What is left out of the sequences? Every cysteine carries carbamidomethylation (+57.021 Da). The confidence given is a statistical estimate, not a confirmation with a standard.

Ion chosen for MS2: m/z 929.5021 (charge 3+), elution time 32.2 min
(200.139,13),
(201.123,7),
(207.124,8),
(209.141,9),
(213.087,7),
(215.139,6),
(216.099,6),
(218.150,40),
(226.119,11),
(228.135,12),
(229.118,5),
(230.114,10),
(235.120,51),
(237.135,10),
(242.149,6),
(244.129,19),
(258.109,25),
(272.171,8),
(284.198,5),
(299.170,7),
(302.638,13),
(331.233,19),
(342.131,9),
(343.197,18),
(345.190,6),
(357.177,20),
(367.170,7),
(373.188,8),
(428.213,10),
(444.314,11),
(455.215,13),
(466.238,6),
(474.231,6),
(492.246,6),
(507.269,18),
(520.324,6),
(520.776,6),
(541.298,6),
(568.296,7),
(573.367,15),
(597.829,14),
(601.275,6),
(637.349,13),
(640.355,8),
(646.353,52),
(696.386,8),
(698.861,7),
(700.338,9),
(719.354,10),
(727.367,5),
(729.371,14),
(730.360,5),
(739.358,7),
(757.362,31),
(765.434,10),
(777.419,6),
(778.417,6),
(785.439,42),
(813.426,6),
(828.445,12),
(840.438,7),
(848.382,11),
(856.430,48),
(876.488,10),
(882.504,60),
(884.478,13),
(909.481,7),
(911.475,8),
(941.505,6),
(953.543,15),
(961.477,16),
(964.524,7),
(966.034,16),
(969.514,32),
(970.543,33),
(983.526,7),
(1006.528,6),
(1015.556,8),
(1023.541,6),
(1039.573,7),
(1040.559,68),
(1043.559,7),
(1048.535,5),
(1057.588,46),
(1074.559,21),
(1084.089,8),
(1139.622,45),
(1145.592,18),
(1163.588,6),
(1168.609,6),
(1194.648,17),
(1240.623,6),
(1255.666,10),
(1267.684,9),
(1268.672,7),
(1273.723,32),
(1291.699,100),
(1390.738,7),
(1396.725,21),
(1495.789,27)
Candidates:
* GVSFTQHVLAVQEVPHSGKPDELLAK [near certain]
Mods: none
Molecular formula: C125H200N34O38
Intensity explained: 68%
Bonds covered: 18 of 25
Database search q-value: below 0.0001
Protein match: transketolase (EmuJ_000103100, A0A077RCQ5)
Measured neutral mass: 2785.484 Da
Stretches of unproven order: G1-S3, F4-T5, S17-K19, P20-D21, A25-K26
Annotated peaks:
200.139  y2-H2O+
201.123  y2-NH3+
207.124  internal-PH-CO
209.141  internal-HV-CO
213.087  internal-PD
218.150  y2+
226.119  b3-H2O+
228.135  internal-VQ
229.118  internal-EV
230.114  internal-TQ
235.120  internal-PH
237.135  internal-HV
244.129  b3+
258.109  internal-QE
284.198  internal-VLA
299.170  internal-AVQ
331.233  y3+
342.131  internal-PDE
357.177  internal-VQE
367.170  internal-TQH
373.188  b4-H2O+
428.213  internal-AVQE
444.314  y4+
455.215  internal-PDEL
466.238  internal-TQHV
474.231  b5-H2O+
492.246  b5+
507.269  internal-PHSGK
520.776  b10++
568.296  internal-PDELL
573.367  y5+
597.829  y11++
637.349  y12-H2O++
646.353  y12++
698.861  b13++
729.371  a7+
739.358  b7-H2O+
757.362  b7+
785.439  y7+
856.430  b8+
909.481  y17++
966.034  y18++
969.514  b9+
1015.556  y19++
1039.573  y10-H2O+
1040.559  b10+
1057.588  y10+
1084.089  y20++
1139.622  b11+
1163.588  b22-NH3++
1194.648  y11+
1267.684  b12+
1291.699  y12+
1396.725  b13+
1495.789  b14+

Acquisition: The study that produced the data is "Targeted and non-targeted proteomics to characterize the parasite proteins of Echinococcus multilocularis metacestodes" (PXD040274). The biological material was derived from Echinococcus multilocularis. Experimental condition: material: metacestode vesicle tissue; method: nanoLC C18, Q Exactive, data-dependent label-free. Protease used: trypsin. Fragmentation mode: HCD.